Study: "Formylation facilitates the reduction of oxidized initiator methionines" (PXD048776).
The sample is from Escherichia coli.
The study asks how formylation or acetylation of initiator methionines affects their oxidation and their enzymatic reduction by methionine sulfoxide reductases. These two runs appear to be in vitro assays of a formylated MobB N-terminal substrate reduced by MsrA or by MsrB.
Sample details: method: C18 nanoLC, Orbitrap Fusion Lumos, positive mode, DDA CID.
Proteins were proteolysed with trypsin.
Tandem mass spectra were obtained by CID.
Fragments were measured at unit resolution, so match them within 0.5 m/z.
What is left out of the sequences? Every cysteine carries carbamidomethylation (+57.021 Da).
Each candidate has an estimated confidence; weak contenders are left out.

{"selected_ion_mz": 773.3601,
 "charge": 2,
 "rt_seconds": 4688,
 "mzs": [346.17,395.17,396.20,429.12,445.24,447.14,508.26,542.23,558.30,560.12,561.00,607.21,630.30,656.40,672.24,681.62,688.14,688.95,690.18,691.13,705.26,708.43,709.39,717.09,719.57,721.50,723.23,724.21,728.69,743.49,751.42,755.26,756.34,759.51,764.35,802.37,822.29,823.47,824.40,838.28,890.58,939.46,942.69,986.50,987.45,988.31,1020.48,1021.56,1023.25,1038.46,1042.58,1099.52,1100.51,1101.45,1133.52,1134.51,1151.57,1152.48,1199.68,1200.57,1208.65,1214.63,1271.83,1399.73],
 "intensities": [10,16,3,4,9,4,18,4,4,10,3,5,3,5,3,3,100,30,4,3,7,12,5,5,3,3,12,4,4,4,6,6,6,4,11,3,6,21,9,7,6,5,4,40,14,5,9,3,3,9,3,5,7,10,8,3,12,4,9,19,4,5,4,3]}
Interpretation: TDDDLYDTVIGYR
ID confidence: 0.99
Next best: none in contention
Modified residues: none
Backbone bonds with an ion: 9 of 12
Protein match: Esterase FrsA (frsA, Q8X7N7)
Residues: 81-93
Observed mass: 1544.706 Da
Stretches of unproven order: T1-D3, Y12-R13
Peaks accounted for: y3 (395.17), y3 13C (396.20), b4-H2O (429.12), b4 (447.14), y4 (508.26), b5-H2O (542.23), b5 (560.12), b5 13C (561.00), y5 (607.21), b6-H2O (705.26), y6 (708.43), y6 13C (709.39), b6 (723.23), b6 13C (724.21), precursor-H2O(2+) (764.35), y7 (823.47), y7 13C (824.40), b7 (838.28), b8 (939.46), y8 (986.50), y8 13C (987.45), b9-H2O (1020.48), b9-H2O 13C (1021.56), b9 (1038.46), y9 (1099.52), b10-H2O (1133.52), b10-H2O 13C (1134.51), b10 (1151.57), b10 13C (1152.48), b11 (1208.65), y10 (1214.63)